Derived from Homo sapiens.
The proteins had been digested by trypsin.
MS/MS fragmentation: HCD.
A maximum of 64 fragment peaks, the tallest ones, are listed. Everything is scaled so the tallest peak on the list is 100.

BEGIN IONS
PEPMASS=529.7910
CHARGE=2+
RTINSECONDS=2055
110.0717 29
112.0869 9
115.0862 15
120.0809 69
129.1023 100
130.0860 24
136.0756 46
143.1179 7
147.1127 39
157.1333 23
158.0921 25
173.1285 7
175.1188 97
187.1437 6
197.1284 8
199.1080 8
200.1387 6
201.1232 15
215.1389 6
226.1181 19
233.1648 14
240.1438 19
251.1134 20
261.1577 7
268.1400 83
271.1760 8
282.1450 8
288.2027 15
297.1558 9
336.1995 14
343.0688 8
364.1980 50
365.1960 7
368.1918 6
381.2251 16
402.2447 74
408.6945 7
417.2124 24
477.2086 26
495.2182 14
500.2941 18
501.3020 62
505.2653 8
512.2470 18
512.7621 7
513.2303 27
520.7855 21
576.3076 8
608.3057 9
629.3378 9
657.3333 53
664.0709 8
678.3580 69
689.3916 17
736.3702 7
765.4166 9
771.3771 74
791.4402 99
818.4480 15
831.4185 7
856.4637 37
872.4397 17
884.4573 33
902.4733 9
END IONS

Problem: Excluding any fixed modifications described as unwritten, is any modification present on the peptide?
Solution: Yes, it has cyclisation to pyroglutamate on the N-terminus.

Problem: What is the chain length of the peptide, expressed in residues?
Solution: The peptide is 8 residues long.

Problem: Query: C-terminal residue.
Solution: Arginine, written R.

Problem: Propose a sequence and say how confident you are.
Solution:
* [Gln->pyro-Glu]-QRLFENLR - 98%

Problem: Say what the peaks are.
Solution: 791.4402: y_6 | 175.1188: y_1 | 268.1400: b_2 | 771.3771: b_6 | 402.2447: y_3 | 678.3580: y_5 | 120.0809: imm F | 657.3333: b_5 | 364.1980: b_3-NH3 | 856.4637: a_7 | 884.4573: b_7 | 158.0921: y_1-NH3 | 520.7855: p-H2O(2+) | 251.1134: b_2-NH3 | 240.1438: a_2 | 381.2251: b_3 | 288.2027: y_2 | 233.1648: LF-CO internal | 629.3378: a_5 | 112.0869: imm R-NH3 | 271.1760: y_2-NH3 | 261.1577: LF internal

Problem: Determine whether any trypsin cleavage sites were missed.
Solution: 1 left uncut: after R2.

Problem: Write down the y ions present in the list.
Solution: y1, y2, y3, y5 and y6.

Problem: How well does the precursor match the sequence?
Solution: Since the calculated m/z is 529.7907, the error works out to +0.5 ppm.